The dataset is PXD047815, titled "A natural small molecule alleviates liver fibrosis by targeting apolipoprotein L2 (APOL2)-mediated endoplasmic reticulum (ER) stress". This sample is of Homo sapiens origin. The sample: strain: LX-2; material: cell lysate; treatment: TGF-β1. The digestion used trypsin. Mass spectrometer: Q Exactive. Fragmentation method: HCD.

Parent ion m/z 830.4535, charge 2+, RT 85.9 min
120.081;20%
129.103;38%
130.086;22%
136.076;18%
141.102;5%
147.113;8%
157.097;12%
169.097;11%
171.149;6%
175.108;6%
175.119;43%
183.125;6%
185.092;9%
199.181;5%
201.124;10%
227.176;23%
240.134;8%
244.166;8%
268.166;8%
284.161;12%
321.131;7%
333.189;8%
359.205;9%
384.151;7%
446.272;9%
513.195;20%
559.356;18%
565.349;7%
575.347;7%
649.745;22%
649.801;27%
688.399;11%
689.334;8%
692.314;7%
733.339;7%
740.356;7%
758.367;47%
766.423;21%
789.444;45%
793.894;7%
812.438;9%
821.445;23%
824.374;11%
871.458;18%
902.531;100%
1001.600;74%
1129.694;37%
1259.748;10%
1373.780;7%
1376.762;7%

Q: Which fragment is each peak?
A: 175.119 (y1), 333.189 (y3), 446.272 (y4), 559.356 (y5), 688.399 (y6), 789.444 (y7), 902.531 (y8), 1001.600 (y9), 1129.694 (y10), 565.349 (y10^2), 766.423 (y14^2), 758.367 (b8), 871.458 (b9), 384.151 (b5-18), 513.195 (b6-18), 740.356 (b8-18), 821.445 (parent-18^2), 199.181 (int. II-28), 227.176 (int. II)

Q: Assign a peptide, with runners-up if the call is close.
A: GAGTN(deam)EKVLTEIIASR
Est. probability: 95%

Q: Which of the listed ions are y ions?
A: y1, y3, y4, y5, y6, y7, y8, y9, y10 and y14.